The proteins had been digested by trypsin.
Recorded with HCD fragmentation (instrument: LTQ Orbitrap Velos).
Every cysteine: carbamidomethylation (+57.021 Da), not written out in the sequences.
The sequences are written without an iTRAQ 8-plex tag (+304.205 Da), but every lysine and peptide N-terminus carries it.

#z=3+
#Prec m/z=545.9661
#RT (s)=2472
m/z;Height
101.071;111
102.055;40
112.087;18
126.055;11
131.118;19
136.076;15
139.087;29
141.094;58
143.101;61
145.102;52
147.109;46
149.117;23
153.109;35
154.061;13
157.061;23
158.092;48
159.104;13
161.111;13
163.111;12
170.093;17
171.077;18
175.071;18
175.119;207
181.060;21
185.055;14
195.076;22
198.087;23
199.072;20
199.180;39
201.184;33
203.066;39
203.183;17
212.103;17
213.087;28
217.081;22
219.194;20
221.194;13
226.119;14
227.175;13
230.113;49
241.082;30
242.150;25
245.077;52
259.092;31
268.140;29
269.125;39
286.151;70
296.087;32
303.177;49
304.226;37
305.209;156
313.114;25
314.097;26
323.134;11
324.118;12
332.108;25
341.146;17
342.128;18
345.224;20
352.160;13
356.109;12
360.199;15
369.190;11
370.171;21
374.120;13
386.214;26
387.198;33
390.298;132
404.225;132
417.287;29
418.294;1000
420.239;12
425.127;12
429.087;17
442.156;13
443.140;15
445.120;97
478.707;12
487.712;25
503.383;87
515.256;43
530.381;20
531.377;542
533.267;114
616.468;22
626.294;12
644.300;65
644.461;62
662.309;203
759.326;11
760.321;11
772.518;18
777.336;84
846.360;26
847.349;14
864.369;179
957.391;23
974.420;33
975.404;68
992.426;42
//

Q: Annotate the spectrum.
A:
m/z 101.07: imm. Q
m/z 102.06: imm. E
m/z 112.09: imm. R-NH3
m/z 158.09: y1-NH3
m/z 175.07: int SD-CO
m/z 175.12: y1
m/z 185.06: int SD-H2O
m/z 199.18: int LI-CO
m/z 203.07: int SD
m/z 212.10: int TQ-H2O
m/z 217.08: int DE-CO
m/z 227.18: int LI
m/z 230.11: int TQ
m/z 241.08: int EE-H2O
m/z 242.15: int IQ
m/z 245.08: int DE
m/z 259.09: int EE
m/z 286.15: y2-NH3
m/z 303.18: y2
m/z 305.21: cleaved tag
m/z 314.10: int SDE-H2O
m/z 332.11: int SDE
m/z 356.11: int DEE-H2O
m/z 374.12: int DEE
m/z 386.21: y3-H2O
m/z 387.20: y3-NH3
m/z 390.30: a1
m/z 404.23: y3
m/z 418.29: b1
m/z 487.71: y8-H2O++
m/z 503.38: a2
m/z 515.26: y4-H2O
m/z 531.38: b2
m/z 533.27: y4
m/z 616.47: a3
m/z 644.30: y5-H2O
m/z 644.46: b3
m/z 662.31: y5
m/z 759.33: y6-H2O
m/z 772.52: b4
m/z 777.34: y6
m/z 846.36: y7-H2O
m/z 847.35: y7-NH3
m/z 864.37: y7
m/z 974.42: y8-H2O
m/z 975.40: y8-NH3
m/z 992.43: y8

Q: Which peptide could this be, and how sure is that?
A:
* ILIQSDEETQR, probability 0.99

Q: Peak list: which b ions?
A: b1, b2, b3 and b4.